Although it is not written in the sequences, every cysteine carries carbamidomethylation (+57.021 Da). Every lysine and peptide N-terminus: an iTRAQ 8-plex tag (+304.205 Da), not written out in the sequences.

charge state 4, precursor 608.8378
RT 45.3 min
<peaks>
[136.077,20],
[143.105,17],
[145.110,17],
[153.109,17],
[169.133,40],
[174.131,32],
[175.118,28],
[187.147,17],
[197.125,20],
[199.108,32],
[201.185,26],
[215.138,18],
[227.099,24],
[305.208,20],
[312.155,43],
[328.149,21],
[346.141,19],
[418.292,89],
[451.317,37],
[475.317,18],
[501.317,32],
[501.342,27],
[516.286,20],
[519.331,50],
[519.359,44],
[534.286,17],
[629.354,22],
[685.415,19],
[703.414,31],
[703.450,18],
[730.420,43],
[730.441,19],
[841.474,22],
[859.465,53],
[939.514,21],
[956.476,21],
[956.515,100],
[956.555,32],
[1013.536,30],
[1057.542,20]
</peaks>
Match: LTPSPVDFTITPETLQNVR
Confidence in the match: very likely
Could also be: none in contention
Modified residues: only the fixed ones
Formula: C102[13C]7H178N27[15N]O34
Calculated monoisotopic mass: 2431.3265 Da
Mass error: -1.8 ppm
Protein: VPS26 endosomal protein sorting factor C (VPS26C, A0ABI7Y4C7)
Protein positions: 150-168
Precursor neutral mass: 2431.322 Da
Fragment ions: 175.118 y1, 312.155 internal PVD, 328.149 internal TPE, 418.292 b1, 516.286 y4, 685.415 b4-H2O, 730.420 y6, 859.465 y7, 956.515 y8

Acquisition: Sample organism: Felis catus. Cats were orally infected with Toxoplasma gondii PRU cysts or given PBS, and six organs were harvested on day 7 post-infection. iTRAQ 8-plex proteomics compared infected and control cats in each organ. Experimental condition: time: 7 days post-infection. The proteins underwent trypsin digestion. The data come from TripleTOF 5600.